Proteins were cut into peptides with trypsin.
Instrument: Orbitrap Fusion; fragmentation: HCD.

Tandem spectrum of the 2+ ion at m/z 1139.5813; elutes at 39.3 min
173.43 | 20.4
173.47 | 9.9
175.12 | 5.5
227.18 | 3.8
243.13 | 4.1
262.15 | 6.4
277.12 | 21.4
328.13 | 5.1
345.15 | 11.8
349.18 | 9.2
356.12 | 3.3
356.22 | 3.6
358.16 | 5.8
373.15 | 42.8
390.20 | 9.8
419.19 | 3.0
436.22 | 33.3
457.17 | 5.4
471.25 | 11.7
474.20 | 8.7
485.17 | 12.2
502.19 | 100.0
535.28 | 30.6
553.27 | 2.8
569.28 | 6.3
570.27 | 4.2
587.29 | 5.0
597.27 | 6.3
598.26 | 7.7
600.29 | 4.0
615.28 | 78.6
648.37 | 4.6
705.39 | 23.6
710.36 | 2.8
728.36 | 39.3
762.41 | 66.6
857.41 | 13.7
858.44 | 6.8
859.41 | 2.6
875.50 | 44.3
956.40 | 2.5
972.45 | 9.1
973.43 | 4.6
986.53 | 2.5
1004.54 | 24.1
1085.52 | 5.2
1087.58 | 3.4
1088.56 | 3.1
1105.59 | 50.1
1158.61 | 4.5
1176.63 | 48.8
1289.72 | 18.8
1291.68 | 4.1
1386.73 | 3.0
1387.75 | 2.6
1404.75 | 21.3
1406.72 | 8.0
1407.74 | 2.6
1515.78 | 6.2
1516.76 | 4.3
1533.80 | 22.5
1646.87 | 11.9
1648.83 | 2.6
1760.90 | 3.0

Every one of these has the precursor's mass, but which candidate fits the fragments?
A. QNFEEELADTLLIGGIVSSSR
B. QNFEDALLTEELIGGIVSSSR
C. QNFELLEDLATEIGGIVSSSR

Answer: C
The matched b and y ions number 10 for A, 10 for B and 17 for C.

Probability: 99%
What each peak is: y1 (175.12), int. LL (227.18), y2 (262.15), int. FE (277.12), y3 (349.18), int. ELL (356.22), int. LED (358.16), b3-NH3 (373.15), int. FEL (390.20), y4-NH3 (419.19), y4 (436.22), int. LLED (471.25), b4-NH3 (502.19), y5 (535.28), b5-NH3 (615.28), y6 (648.37), y7 (705.39), b6-NH3 (728.36), y8 (762.41), b7-NH3 (857.41), y9 (875.50), b8-NH3 (972.45), y10-H2O (986.53), y10 (1004.54), b9-NH3 (1085.52), y11-H2O (1087.58), y11-NH3 (1088.56), y11 (1105.59), y12-H2O (1158.61), y12 (1176.63), y13 (1289.72), y14-H2O (1386.73), y14 (1404.75), y15-H2O (1515.78), b13 (1516.76), y15 (1533.80), y16 (1646.87)